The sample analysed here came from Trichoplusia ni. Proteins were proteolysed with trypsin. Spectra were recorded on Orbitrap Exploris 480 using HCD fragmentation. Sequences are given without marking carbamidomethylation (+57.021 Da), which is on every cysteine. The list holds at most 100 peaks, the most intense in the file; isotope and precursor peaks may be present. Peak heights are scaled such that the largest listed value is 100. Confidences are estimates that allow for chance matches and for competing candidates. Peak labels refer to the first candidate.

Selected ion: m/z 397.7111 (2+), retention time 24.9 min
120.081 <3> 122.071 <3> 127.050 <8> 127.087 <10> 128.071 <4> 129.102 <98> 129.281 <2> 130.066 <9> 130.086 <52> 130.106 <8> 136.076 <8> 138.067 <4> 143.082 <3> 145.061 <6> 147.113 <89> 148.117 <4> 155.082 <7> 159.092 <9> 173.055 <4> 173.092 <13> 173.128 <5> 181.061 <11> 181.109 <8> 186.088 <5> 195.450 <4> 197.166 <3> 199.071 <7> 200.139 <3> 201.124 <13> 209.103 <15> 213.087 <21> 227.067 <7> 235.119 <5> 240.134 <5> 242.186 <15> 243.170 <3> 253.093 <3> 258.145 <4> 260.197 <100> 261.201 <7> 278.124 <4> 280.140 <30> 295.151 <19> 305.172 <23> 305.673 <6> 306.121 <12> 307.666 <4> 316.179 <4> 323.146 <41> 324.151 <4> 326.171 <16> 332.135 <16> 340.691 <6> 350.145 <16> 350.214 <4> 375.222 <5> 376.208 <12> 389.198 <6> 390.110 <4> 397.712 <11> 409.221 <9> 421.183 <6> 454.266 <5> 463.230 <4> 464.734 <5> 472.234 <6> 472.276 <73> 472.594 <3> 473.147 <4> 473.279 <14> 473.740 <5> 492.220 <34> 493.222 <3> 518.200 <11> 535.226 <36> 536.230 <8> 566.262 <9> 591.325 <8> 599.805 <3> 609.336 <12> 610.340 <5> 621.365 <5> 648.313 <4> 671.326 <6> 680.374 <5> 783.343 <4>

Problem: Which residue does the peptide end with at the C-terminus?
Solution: Residue: lysine (K).

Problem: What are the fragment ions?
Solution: 260.197 y2, 129.102 y1-H2O, 147.113 y1, 472.276 y4, 130.086 y1-NH3, 323.146 b3, 535.226 b5, 305.172 y5^2, 213.087 int(PD), 295.151 a3, 326.171 int(PDL), 350.145 int(HPD), 209.103 int(AH), 242.186 y2-H2O, 473.279 y4 M+1, 609.336 y5, 397.712 parent^2, 181.109 int(AH-CO), 536.230 b5 M+1, 591.325 y5-H2O, 261.201 y2 M+1, 340.691 y6^2, 389.198 parent-NH3^2, 305.673 y5^2 M+1, 421.183 int(AHPD), 610.340 y5 M+1, 680.374 y6, 186.088 b2, 454.266 y4-H2O, 235.119 int(HP), 375.222 y3, 324.151 b3 M+1, 148.117 y1 M+1, 648.313 b6, 463.230 int(HPDL), 243.170 y2-NH3

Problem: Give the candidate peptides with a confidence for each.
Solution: (+43.01)-AAHPDLK
Estimated probability: 0.90

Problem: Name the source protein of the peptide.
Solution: SWI/SNF-related matrix-associated actin-dependent regulator of chromatin subfamily E member 1-like isoform X1 (LOC113500358, A0A7E5W8B8), residues 162 to 168.

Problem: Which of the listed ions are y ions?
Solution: y1, y2, y3, y4, y5 and y6.

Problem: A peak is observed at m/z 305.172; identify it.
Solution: For m/z 305.172, the assignment is y5^2: the last 5 residues (HPDLK), charge 2+.

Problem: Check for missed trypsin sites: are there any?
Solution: None present.